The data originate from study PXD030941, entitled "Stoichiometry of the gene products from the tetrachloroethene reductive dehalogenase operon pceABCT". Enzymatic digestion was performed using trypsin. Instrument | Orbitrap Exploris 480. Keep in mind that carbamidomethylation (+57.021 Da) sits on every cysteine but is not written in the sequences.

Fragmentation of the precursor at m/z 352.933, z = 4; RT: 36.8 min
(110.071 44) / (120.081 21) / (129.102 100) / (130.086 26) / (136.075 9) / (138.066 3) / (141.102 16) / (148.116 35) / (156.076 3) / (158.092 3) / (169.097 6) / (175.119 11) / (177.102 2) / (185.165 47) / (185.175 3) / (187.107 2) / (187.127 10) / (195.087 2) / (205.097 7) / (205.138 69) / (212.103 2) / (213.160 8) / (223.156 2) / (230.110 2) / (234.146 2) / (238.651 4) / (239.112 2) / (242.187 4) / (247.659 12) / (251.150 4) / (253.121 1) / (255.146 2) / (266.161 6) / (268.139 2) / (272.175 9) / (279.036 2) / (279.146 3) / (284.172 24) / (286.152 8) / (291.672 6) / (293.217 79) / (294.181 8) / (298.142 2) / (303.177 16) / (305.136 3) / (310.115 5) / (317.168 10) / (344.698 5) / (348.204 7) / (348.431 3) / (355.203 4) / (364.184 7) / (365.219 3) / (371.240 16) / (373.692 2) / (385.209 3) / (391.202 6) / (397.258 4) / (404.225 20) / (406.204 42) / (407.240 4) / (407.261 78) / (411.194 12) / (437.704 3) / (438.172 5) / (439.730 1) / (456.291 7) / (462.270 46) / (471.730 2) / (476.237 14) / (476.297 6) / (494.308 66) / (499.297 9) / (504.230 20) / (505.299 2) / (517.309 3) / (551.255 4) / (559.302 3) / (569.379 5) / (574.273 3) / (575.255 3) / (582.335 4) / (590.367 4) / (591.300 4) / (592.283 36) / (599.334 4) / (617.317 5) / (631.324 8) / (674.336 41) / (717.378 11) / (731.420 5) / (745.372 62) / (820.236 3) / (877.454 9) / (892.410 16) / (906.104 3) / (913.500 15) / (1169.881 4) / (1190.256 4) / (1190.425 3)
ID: HTQHLGAM[Oxidation]LTQR
Probability: 0.99
Chemical formula: C58H97N21O18S
Bond coverage: 9 of 11
Neutral mass: 1407.703 Da
Residues whose order the peaks leave open: H1-T2, Q3-H4
Interpreted peaks: 745.372 b7, 110.071 imm H, 674.336 b6, 404.225 y3, 504.230 b4, 303.177 y2, 892.410 b8, 476.237 a4, 717.378 a7, 175.119 y1, 499.297 y4-H2O, 286.152 y2-NH3, 364.184 b7-H2O²⁺, 617.317 b5, 348.431 precursor-H2O⁴⁺, 517.309 y4, 437.704 b8-H2O²⁺, 158.092 y1-NH3, 298.142 b8³⁺, 239.112 b2